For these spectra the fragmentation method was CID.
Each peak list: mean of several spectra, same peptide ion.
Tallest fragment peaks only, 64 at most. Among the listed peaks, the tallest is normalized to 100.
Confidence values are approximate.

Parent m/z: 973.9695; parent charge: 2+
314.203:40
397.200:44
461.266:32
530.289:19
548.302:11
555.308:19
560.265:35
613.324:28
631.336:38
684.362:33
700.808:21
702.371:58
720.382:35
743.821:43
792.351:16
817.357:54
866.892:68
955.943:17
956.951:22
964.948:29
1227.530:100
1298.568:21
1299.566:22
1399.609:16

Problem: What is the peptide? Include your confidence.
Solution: TIVFSTAPSHNTMYSYK
ID confidence: confident

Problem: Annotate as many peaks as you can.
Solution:
314.20	b3
397.20	y3
461.27	b4
530.29	b5-H2O
548.30	b5
560.27	y4
631.34	b6-H2O
702.37	b7-H2O
720.38	b7
743.82	y13^2+
792.35	y6
817.36	y14^2+
866.89	y15^2+
964.95	precursor-H2O^2+
1227.53	y10
1298.57	y11
1299.57	y11 isotope
1399.61	y12

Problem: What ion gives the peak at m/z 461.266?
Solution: At m/z 461.266 the ion is b4, which denotes the first 4 residues (TIVF), charge 1+.

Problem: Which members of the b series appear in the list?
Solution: b3, b4, b5 and b7.

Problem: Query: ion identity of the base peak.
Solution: Peak at m/z 1227.530, assigned y10: the last 10 residues (PSHNTMYSYK), charge 1+.